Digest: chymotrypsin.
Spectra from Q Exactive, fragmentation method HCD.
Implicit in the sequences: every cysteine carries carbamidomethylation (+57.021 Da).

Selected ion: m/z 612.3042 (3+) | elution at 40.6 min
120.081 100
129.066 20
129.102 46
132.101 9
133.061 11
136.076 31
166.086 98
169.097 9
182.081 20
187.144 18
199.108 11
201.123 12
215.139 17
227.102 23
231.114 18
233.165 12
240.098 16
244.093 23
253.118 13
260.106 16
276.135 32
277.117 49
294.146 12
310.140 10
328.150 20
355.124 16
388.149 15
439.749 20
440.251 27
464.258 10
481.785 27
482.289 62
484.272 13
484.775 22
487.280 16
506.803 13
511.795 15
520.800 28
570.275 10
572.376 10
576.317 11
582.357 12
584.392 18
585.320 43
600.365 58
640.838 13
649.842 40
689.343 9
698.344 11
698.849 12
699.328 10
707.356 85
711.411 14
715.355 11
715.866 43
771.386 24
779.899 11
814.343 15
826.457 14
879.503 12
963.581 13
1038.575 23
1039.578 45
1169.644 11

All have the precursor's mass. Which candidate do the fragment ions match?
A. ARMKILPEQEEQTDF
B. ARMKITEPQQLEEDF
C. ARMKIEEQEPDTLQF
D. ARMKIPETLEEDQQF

It's D: ARMKIPETLEEDQQF. b and y ions matched: 3 for A, 4 for B, 5 for C and 12 for D.

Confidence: very high, 99%
Peak labels: 120.081 [imm F], 166.086 [y1], 187.144 [internal TL-CO], 199.108 [internal PE-CO], 215.139 [internal TL], 227.102 [internal PE], 244.093 [internal DQ], 276.135 [y2-H2O], 277.117 [y2-NH3], 294.146 [y2], 310.140 [internal PET-H2O], 328.150 [internal PET], 464.258 [b8++], 487.280 [b4], 511.795 [b9-H2O++], 520.800 [b9++], 570.275 [internal PETLE], 576.317 [b10-H2O++], 582.357 [b5-H2O], 585.320 [b10++], 600.365 [b5], 640.838 [b11-H2O++], 649.842 [b11++], 698.344 [b12-H2O++], 698.849 [b12-NH3++], 707.356 [b12++], 771.386 [b13++], 826.457 [b7], 1169.644 [b10]